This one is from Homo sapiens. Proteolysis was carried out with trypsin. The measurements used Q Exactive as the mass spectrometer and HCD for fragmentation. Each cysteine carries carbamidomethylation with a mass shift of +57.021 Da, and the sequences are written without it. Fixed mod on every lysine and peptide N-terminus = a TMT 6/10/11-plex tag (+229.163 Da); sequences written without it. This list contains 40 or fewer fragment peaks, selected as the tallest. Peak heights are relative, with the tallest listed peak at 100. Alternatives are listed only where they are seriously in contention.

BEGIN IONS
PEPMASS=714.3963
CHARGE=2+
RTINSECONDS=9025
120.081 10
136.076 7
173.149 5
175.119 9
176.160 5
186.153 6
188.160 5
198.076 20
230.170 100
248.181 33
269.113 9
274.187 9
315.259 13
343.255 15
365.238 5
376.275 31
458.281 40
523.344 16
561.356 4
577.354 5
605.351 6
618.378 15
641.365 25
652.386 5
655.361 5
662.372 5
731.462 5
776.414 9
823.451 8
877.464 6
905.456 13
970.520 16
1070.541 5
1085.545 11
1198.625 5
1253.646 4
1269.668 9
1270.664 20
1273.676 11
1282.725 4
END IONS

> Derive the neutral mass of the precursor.
A neutral mass of 1426.778 Da follows from (m/z − 1.00728) × 2.

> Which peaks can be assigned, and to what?
120.081 = immonium F | 230.170 = whole tag | 315.259 = a1 | 343.255 = b1 | 376.275 = y1 | 458.281 = b2 | 523.344 = y2 | 577.354 = a3 | 605.351 = b3 | 652.386 = y3 | 662.372 = b4 | 776.414 = b5 | 823.451 = y5 | 877.464 = a6 | 905.456 = b6 | 970.520 = y6 | 1085.545 = y7

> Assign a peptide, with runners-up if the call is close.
{"IDFGNEFK": "90%"}

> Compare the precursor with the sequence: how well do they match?
With a calculated m/z of 714.4004, the error comes to -5.7 ppm.

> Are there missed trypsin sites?
Zero missed sites.